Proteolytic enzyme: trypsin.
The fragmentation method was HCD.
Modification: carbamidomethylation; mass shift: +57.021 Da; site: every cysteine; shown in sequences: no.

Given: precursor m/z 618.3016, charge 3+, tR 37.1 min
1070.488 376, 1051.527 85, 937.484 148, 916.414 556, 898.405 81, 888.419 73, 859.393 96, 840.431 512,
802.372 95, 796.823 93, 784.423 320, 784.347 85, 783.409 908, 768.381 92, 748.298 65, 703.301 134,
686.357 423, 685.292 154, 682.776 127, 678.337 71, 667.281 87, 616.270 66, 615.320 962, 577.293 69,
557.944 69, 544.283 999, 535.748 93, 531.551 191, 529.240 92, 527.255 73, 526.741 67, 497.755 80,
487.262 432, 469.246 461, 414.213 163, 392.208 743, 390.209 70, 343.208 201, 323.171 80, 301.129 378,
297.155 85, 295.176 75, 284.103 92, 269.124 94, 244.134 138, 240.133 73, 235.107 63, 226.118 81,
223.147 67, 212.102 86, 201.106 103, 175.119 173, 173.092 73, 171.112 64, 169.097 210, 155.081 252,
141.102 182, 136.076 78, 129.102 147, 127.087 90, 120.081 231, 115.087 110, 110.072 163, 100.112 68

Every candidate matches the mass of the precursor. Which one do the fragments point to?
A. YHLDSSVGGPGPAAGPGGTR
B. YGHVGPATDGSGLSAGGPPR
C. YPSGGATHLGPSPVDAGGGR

Option A. Matched b and y ion counts: 24 for A, 2 for B and 1 for C.

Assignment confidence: high, 99%
Labelled peaks: 544.283 = y6, 615.320 = y7, 783.409 = y9, 392.208 = y9^2, 916.414 = b9, 840.431 = y10, 469.246 = y11^2, 487.262 = y5, 686.357 = y8, 301.129 = b2, 1070.488 = b11, 155.081 = int GP, 169.097 = int PA, 141.102 = int PA-CO, 175.119 = y1, 110.072 = imm H, 414.213 = b3, 685.292 = b6-H2O, 937.484 = y11, 244.134 = y5^2, 703.301 = b6, 859.393 = b8, 802.372 = b7, 269.124 = int GGPG, 535.748 = b11^2, 768.381 = y18-NH3^2, 529.240 = b4, 127.087 = int GP-CO, 212.102 = int GGP, 297.155 = int GPAA, 1051.527 = y13, 898.405 = b9-H2O, 226.118 = int GPA, 497.755 = y12^2, 323.171 = int PGPA, 136.076 = imm Y, 240.133 = int PAA, 888.419 = a9, 527.255 = y6-NH3, 390.209 = y4, 526.741 = b11-H2O^2, 616.270 = b5